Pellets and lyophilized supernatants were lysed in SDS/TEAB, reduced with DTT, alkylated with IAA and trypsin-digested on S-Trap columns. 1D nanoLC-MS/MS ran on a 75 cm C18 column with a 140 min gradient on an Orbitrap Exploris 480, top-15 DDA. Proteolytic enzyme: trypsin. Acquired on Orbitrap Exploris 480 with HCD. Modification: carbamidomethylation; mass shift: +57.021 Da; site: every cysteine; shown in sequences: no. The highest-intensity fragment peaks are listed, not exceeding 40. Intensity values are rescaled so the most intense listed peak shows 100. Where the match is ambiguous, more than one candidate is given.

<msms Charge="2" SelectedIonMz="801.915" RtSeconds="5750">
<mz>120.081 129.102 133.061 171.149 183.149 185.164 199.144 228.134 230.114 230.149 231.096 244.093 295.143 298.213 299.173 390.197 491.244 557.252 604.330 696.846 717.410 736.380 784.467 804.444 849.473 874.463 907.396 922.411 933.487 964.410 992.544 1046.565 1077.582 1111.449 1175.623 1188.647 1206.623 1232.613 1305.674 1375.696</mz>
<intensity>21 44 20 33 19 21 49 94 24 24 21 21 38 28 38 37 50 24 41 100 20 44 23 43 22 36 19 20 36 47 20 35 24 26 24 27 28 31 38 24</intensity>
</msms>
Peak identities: 133.061 -> y1 +N, 390.197 -> y3 +KE, 491.244 -> y4 +T, 604.330 -> y5 +L, 717.410 -> y6 +L, 804.444 -> y7 +S, 933.487 -> y8 +E, 1046.565 -> y9 +L, 1175.623 -> y10 +E, 1375.696 -> y12 +AE, 228.134 -> b2 +LN, 299.173 -> b3 +A, 557.252 -> b5 +EE, 244.093 -> y2-18, 230.149 -> internal TK
ID: LNAEELESLLTKEN
Estimated confidence: 0.99
PTMs: none; Formula: C68H115N17O27; Monoisotopic mass: 1601.8148 Da; Intensity explained: 40%; Bond coverage: 11 of 13; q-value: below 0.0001; Precursor neutral mass: 1601.815 Da; Order not shown by the fragments: L1-N2, K12-E13